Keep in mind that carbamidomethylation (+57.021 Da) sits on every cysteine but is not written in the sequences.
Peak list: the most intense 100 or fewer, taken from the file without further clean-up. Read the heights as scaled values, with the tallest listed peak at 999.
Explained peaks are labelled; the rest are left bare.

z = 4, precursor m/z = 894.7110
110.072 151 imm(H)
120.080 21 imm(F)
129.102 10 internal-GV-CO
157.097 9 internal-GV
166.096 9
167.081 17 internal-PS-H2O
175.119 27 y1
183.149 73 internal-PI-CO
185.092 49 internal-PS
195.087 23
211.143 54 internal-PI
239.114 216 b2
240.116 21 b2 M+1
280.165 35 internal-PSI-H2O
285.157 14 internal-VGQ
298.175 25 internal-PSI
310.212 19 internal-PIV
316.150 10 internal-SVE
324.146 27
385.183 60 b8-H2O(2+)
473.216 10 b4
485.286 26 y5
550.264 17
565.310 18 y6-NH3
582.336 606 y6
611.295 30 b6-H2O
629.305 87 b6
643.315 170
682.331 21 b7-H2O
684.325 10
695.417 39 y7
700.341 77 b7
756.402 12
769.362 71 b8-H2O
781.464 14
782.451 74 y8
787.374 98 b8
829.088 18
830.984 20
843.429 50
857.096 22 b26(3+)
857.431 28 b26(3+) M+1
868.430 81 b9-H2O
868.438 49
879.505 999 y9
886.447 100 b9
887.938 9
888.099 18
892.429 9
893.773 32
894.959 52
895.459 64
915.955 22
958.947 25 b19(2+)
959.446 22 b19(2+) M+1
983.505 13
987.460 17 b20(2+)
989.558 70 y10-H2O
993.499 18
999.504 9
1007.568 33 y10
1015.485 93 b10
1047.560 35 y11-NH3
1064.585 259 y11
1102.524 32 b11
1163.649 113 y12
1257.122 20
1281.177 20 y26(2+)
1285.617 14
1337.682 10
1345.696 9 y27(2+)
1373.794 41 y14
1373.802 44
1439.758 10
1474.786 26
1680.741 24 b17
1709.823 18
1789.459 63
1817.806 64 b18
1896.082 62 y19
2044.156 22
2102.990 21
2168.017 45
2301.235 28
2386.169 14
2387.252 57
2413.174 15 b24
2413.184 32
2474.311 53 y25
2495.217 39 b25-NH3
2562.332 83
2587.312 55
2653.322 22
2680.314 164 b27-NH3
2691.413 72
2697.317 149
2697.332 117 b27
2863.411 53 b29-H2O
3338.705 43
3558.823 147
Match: HTFSGVASVESSSGEAFHVGKTPIVGQPSIPGGPVR
Match probability: 99%
Competing matches: none
Theoretical neutral mass: 3574.8168 Da
Precursor error: -0.5 ppm
Matched intensity: 73%
Backbone bonds with an ion: 22 of 35
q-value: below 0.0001
Protein match: Alpha-2-HS-glycoprotein (AHSG, P12763)
Protein positions: 313-348
Species: Bos taurus
Order not fixed by the main ion series: H1-T2, F3-S4, G5-V6, S12-F17, K21-T22, P23-I24, G32-V35

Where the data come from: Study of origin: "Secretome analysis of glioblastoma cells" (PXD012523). In terms of species, the sample is from Homo sapiens. The study asks which proteins glioblastoma cells secrete under hypoxia in a PERK-dependent way. Conditioned serum-free media from LN308 cells were collected after 72 h under hypoxia or normoxia, with or without the PERK inhibitor GSK2606414, and analysed by label-free shotgun proteomics. Sample conditions: strain: LN308 glioblastoma cell line; material: conditioned medium (secretome); medium: serum-free DMEM; extract: ethanol-precipitated proteins, tryptic digest. Proteolysis: trypsin. The spectra were recorded on Q Exactive.